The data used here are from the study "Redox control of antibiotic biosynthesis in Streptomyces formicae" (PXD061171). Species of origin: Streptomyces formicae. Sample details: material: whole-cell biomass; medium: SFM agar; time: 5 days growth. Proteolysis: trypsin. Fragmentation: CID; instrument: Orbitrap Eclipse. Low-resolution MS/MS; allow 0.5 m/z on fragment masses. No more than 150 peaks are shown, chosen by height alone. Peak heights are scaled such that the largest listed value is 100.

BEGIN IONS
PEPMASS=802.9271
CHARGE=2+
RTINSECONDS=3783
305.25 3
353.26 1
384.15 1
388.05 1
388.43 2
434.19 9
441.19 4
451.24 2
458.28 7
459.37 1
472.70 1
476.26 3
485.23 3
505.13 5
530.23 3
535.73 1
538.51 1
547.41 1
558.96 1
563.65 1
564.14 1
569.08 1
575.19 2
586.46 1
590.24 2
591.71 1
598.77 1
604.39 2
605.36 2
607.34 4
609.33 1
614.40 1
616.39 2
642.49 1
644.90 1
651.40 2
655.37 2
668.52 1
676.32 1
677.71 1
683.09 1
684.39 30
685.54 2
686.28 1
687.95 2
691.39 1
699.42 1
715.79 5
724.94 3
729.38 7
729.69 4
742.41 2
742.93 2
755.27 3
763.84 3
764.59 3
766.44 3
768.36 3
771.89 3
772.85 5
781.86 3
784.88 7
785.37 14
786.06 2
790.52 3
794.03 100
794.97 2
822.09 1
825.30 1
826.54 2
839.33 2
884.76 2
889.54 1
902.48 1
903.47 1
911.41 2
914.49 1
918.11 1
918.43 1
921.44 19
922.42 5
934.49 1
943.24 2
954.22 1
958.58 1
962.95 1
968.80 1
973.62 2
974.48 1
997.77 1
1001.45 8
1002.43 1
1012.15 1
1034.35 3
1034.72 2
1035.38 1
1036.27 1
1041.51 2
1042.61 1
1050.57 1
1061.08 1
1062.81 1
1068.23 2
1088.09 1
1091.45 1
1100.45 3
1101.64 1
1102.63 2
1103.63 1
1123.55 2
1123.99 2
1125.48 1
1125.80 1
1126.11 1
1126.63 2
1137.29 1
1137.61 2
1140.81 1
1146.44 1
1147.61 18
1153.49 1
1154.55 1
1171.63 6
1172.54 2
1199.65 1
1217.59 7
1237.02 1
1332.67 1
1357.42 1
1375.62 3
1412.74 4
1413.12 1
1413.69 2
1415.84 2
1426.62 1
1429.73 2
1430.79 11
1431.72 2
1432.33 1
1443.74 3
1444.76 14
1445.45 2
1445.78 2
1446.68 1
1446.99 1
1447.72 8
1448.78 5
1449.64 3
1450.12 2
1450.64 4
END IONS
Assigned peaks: 458.28 = y4 | 684.39 = y6 +LL | 1001.45 = y9 +SDD | 1100.45 = y10 +V | 1171.63 = y11 +A | 434.19 = b1 +(+304.21)-E | 604.39 = b3 +AV | 921.44 = b6 +SDD | 1147.61 = b8 +LL | 1430.79 = b11 +PGE | 441.19 = y4-NH3 | 1412.74 = b11-H2O | 794.03 = precursor-H2O^2 | 459.37 = y4 isotope | 685.54 = y6 isotope | 922.42 = b6 isotope | 1002.43 = y9 isotope | 1101.64 = y10 isotope | 1172.54 = y11 isotope | 1431.72 = b11 isotope
Proposed peptide: (+304.21)-EAVSDDLLPGER
Estimated probability: 0.99
Modified residues: a TMTpro tag on the N-terminus | Chemical formula: C62[13C]7H114N16[15N]2O25 | Monoisotopic mass: 1603.8378 Da | Explained intensity: 47% | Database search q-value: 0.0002 | Protein: HTH luxR-type domain-containing protein (KY5_5665, A0A291QGW9) | Position in protein: 376-387